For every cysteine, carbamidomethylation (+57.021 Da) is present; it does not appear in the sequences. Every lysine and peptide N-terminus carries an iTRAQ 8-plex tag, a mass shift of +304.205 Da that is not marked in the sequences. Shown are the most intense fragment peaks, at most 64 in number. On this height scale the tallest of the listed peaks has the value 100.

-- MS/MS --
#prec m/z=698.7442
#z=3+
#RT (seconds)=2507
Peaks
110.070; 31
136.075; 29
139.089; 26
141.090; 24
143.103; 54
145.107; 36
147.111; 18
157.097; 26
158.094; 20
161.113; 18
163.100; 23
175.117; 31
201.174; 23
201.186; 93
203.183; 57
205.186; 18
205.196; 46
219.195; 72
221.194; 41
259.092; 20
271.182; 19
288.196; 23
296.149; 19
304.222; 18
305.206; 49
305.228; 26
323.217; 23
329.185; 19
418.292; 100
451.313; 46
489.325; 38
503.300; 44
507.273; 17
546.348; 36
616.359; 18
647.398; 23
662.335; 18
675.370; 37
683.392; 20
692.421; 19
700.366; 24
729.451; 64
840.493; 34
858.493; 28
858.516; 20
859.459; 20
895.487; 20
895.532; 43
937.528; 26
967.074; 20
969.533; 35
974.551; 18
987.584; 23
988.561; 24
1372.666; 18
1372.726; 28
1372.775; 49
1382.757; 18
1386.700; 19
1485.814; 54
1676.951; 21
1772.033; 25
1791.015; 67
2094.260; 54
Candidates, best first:
1. LAGEKEELLSQIR	99%
Modifications: only the fixed ones
Chemical formula: C78[13C]14H160N24[15N]2O28
Theoretical neutral mass: 2093.2306 Da
Backbone bonds with an ion: 9 of 12
From protein: Leucine-rich repeat flightless-interacting protein 2 (LRRFIP2, A0ABI7WS68)
Taxon: Felis catus
Measured neutral mass: 2093.211 Da
Order taken from the database: E4-E6, S10-Q11
Assignments:
m/z 175.117: y1
m/z 288.196: y2
m/z 503.300: y4
m/z 616.359: y5
m/z 729.451: y6
m/z 858.493: y7
m/z 1676.951: y12
m/z 418.292: b1
m/z 489.325: b2
m/z 546.348: b3
m/z 683.392: b7(2+)
m/z 158.094: y1-NH3
m/z 840.493: y7-H2O
m/z 969.533: y8-H2O
m/z 895.487: b11-NH3(2+)

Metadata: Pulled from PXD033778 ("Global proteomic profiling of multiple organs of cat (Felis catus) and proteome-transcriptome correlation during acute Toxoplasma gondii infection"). Sampled organism(s): Felis catus. Sample conditions: time: 7 days post-infection. The protease here was trypsin. The instrument was TripleTOF 5600.